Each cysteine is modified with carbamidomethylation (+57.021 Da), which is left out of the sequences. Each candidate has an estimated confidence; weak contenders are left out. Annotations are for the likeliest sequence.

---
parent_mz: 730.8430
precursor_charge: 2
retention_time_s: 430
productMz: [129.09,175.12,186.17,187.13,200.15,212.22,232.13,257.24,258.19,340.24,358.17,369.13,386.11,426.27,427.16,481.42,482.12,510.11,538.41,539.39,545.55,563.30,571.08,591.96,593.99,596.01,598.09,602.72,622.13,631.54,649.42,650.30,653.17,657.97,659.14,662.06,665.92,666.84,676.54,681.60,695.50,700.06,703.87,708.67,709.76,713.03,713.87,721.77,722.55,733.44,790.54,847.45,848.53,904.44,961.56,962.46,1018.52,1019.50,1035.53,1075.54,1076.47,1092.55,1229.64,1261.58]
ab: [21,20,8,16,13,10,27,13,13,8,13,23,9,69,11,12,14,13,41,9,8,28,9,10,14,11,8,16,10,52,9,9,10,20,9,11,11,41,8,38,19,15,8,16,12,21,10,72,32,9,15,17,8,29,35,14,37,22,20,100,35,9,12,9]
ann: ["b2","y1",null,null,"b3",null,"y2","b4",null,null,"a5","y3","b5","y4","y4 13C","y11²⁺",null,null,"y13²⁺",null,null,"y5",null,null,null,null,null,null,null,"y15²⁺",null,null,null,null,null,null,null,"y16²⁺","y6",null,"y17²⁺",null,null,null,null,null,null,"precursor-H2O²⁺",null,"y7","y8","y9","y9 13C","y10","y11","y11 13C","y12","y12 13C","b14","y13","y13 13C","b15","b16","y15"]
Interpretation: AGAGEGGGGGGGLHGHGR
Conf.: 0.99
Molecular formula: C57H89N25O21; Calculated mass: 1459.6665 Da; Precursor error: +3.4 ppm; Share of listed intensity explained: 68%; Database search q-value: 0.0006; Protein match: Phosphoinositide phospholipase C (PLCL2, A0A8D1JR30); Taxon: Sus scrofa; Neutral mass: 1459.671 Da

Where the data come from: The sample was obtained from Sus scrofa domesticus. Sample conditions: strain: Duroc; material: seminal plasma extracellular vesicles; method: nano-LC C18, Orbitrap Fusion Lumos, positive mode, data-dependent acquisition. The peptides come from proteins digested with trypsin. Tandem mass spectra were obtained by HCD. Fragments were measured at unit resolution, so match them within 0.5 m/z.